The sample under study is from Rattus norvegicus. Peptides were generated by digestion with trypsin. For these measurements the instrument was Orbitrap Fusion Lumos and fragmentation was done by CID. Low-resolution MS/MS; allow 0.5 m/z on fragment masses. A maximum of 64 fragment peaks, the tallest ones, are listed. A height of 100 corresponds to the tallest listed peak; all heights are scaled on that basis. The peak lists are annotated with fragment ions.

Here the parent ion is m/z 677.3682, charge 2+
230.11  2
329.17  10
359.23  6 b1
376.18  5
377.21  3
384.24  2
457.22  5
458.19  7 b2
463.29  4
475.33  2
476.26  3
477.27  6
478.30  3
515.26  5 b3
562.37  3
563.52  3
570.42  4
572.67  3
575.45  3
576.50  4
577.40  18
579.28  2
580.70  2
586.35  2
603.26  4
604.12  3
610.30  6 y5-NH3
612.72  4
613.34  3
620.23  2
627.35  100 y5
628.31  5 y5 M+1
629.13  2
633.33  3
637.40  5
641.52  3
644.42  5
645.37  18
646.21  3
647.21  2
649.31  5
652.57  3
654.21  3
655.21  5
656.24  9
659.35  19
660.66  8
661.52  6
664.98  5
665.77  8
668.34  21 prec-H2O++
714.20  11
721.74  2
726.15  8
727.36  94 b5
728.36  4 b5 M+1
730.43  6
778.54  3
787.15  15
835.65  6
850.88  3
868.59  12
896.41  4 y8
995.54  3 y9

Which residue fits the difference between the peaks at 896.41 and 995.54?
The interval measures 99.13 and matches valine (V), residue mass 99.07.

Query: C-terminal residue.
R (arginine).

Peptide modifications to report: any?
Modified: yes (a TMT 6/10/11-plex tag on the N-terminus).

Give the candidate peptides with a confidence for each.
(+229.16)-EVGPDPNQLR (95%)

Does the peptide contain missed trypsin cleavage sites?
Zero missed sites.

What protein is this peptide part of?
Homogentisate 1,2-dioxygenase (Hgd, A6IR88), residues 87 to 96; it is shared, with other genes numbering 1.

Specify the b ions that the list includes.
b1, b2, b3 and b5.

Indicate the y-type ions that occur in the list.
y5, y8 and y9.